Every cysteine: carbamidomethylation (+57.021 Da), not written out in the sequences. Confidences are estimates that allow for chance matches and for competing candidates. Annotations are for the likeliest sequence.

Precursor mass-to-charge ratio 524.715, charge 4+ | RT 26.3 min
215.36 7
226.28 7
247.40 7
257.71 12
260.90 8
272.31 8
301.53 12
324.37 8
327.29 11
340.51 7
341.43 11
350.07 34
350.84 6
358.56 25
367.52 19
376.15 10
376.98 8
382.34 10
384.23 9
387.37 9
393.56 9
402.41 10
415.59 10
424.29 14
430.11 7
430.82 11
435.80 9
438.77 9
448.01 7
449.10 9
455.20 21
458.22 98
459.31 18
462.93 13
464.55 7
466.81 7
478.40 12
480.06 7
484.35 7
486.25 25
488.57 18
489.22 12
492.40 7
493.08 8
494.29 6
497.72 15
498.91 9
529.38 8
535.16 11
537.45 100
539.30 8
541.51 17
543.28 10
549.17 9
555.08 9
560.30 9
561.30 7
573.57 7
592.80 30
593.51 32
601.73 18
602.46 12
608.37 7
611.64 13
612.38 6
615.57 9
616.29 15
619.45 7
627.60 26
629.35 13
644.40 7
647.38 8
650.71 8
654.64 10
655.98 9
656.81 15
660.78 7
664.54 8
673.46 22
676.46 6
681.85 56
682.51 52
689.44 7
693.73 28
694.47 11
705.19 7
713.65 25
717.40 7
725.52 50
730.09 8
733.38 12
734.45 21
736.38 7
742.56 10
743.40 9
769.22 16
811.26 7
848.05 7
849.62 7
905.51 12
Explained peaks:
272.31	y2
458.22	y3
459.31	y3 13C
537.45	y8^2
560.30	b4
601.73	y9^2
647.38	b5
681.85	y10^2
682.51	b11^2
725.52	y11^2
733.38	y5
Peptide candidates:
1. QRDCSSCEPKDCDWRP: near certain, 99%
Modified residues: only the fixed ones; Calculated monoisotopic mass: 2094.8306 Da; Intensity explained: 30%; Observed mass: 2094.831 Da; Residues the ladder does not order: Q1-C4, P9-D11, C12-D13, R15-P16

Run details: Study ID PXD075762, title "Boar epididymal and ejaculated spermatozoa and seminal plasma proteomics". The sample derives from Sus scrofa domesticus. Experimental condition: strain: Pietrain; material: epididymal spermatozoa; health: mature fertile; fraction: gel band 17; extract: SDS extraction, SDS-PAGE in-gel tryptic digest. Enzymatic digestion was performed using trypsin. Measured on LTQ Orbitrap Velos (CID). Fragments were measured at unit resolution, so match them within 0.5 m/z.